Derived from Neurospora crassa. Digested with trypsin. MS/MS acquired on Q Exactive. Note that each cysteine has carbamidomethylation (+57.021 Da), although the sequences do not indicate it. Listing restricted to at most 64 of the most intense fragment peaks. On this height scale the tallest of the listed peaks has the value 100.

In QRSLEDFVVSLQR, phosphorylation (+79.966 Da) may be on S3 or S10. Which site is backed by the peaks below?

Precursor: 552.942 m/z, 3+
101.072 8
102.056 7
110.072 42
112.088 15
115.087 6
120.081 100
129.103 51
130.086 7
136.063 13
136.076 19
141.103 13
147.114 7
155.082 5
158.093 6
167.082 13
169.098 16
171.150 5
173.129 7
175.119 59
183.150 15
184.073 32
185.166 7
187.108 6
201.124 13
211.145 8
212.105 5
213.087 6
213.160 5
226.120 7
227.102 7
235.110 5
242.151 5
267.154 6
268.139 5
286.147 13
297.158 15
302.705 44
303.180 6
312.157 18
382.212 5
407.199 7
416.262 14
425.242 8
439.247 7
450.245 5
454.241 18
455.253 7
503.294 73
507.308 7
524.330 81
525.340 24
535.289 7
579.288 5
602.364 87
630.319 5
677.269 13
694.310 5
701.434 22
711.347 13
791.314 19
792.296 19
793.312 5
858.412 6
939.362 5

With the modification on S3 there is a fit to y4 at 503.294, y5 at 602.364 and y6 at 701.434; with it on S10 there is not. The modification is located at S3, i.e. QRS(ph)LEDFVVSLQR.

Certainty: confident, 99%
Assignments:
| m/z | ion |
|---|---|
| 101.072 | a1 |
| 102.056 | imm(E) |
| 112.088 | imm(R-NH3) |
| 120.081 | imm(F) |
| 158.093 | y1-NH3 |
| 169.098 | internal VS-H2O |
| 173.129 | internal SL-CO |
| 175.119 | y1 |
| 187.108 | internal VS |
| 201.124 | internal SL |
| 242.151 | internal LQ |
| 267.154 | b2-H2O |
| 268.139 | b2-NH3 |
| 303.180 | y2 |
| 416.262 | y3 |
| 503.294 | y4 |
| 602.364 | y5 |
| 677.269 | b5-NH3 |
| 701.434 | y6 |
| 711.347 | b6-H3PO4 |
| 791.314 | b6-H2O |
| 792.296 | b6-NH3 |
| 858.412 | b7-H3PO4 |
| 939.362 | b7-NH3 |